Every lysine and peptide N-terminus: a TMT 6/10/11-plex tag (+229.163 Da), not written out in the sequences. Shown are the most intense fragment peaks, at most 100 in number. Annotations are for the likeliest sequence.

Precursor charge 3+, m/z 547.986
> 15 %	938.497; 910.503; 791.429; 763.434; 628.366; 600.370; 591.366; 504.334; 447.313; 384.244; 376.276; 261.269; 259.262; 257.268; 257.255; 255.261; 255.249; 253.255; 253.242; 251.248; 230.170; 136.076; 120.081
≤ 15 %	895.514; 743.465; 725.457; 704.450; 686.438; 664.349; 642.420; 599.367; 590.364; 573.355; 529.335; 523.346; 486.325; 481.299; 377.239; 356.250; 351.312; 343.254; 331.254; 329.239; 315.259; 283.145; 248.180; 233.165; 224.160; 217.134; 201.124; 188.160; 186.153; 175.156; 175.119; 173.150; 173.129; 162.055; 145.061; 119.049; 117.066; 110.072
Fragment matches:
* 376.276 = y1
* 447.313 = y2
* 224.160 = y2(2+)
* 504.334 = y3
* 591.366 = y4
* 704.450 = y5
* 384.244 = b2
* 481.299 = b3
* 628.366 = b4
* 791.429 = b5
* 938.497 = b6
* 486.325 = y3-H2O
* 573.355 = y4-H2O
* 686.438 = y5-H2O
* 356.250 = a2
* 600.370 = a4
* 763.434 = a5
* 910.503 = a6
* 117.066 = int(SG-CO)
* 145.061 = int(SG)
* 173.129 = int(IS-CO)
* 201.124 = int(IS)
* 120.081 = imm F
* 136.076 = imm Y
* 230.170 = cleaved tag
Peptide: PGPFYFISGAK
ID confidence: 0.99
Could also be: none in contention
Calculated monoisotopic mass: 1640.9332 Da
Backbone bonds with an ion: 9 of 10
Precursor neutral mass: 1640.936 Da
Order not fixed by the main ion series: P1-G2

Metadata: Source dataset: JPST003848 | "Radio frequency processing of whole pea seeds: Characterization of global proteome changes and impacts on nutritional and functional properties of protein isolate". Species: Lathyrus oleraceus subsp. oleraceus. The sample: material: seed protein isolate. Digest: trypsin. Instrument | Q Exactive.